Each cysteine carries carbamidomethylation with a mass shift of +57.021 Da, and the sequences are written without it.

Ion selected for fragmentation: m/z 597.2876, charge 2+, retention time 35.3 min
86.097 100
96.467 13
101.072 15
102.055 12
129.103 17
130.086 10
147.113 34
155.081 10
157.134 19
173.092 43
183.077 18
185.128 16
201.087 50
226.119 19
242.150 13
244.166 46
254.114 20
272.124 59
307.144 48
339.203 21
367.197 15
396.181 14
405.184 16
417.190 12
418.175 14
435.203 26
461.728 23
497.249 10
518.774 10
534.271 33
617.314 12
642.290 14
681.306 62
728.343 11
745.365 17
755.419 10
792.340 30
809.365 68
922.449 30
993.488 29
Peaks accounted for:
| m/z | ion |
|---|---|
| 147.113 | y(1) +K |
| 307.144 | y(2) +C |
| 435.203 | y(3) +Q |
| 534.271 | y(4) +V |
| 681.306 | y(5) +M(ox) |
| 809.365 | y(6) +Q |
| 405.184 | y(6)^2 |
| 922.449 | y(7) +L |
| 461.728 | y(7)^2 |
| 993.488 | y(8) +A |
| 497.249 | y(8)^2 |
| 201.087 | b(2) +EA |
| 272.124 | b(3) +A |
| 129.103 | y(1)-H2O |
| 130.086 | y(1)-NH3 |
| 417.190 | y(3)-H2O |
| 418.175 | y(3)-NH3 |
| 745.365 | y(6)-CH4SO |
| 792.340 | y(6)-NH3 |
| 183.077 | b(2)-H2O |
| 254.114 | b(3)-H2O |
| 367.197 | b(4)-H2O |
| 642.290 | b(6)-H2O |
| 102.055 | a(1) |
| 173.092 | a(2) |
| 157.134 | int. AL-CO |
| 185.128 | int. AL |
| 242.150 | int. LQ |
| 86.097 | immonium L/I |
| 101.072 | immonium Q |
Best match: EAALQM(ox)VQCK (very strong)
PTMs: oxidation on M6; Elemental formula: C48H84N14O17S2; Calculated mass: 1192.5580 Da; Cleavages seen: 8 of 9; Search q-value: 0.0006; Measured neutral mass: 1192.561 Da; Order not shown by the fragments: E1-A2

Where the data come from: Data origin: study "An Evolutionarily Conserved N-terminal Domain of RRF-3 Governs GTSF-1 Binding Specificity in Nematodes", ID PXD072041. The study covers Caenorhabditis briggsae and Pristionchus pacificus. Recorded for this sample: material: whole animals (gravid adults); genotype: wild type; treatment: IgG control (rabbit IgG); time: adult; extract: immunoprecipitation. The protease here was trypsin. Instrument: Q Exactive Plus (fragmentation by HCD).